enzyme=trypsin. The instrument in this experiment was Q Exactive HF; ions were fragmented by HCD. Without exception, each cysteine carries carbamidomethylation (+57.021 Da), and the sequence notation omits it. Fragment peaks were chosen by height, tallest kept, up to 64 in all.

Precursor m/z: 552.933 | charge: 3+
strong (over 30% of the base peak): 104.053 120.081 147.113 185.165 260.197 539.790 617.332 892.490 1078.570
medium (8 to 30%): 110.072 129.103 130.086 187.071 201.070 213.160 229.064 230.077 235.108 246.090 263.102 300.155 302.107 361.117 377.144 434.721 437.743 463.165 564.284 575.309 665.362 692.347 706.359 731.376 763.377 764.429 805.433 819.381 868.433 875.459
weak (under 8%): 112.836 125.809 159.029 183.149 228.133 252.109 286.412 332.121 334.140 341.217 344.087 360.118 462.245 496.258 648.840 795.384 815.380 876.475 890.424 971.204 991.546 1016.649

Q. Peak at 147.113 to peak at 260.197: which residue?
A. A residue mass of 113.084, that of leucine or isoleucine (L/I), matches the observed gap of 113.084.

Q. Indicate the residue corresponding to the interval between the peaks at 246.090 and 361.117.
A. The gap amounts to 115.027; the matching residue is aspartate (D) at residue mass 115.027.

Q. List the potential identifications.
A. MNDFAPLHNPMEIK (0.99)

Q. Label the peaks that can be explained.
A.
104.053  M immonium
110.072  H immonium
120.081  F immonium
129.103  y1-H2O
130.086  y1-NH3
147.113  y1
229.064  b2-NH3
230.077  internal ND
235.108  internal DF-CO
246.090  b2
252.109  internal HN
260.197  y2
263.102  internal DF
334.140  internal DFA
344.087  b3-NH3
361.117  b3
377.144  internal NDF
434.721  y7++
462.245  internal PLHN
539.790  y9++
575.309  y10++
617.332  y5
648.840  y11++
706.359  y12++
731.376  y6
763.377  y13++
868.433  y7
1078.570  y9

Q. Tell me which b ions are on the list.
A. b2 and b3.

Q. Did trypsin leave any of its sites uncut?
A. Missed sites: 0.

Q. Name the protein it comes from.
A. Acetate kinase (ackA, A0A3S6QMF0, Liquorilactobacillus hordei), residues 114 to 127.

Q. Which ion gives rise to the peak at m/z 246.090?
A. m/z: 246.090 | Ion: b2 | Description: the first 2 residues (MN), charge 1+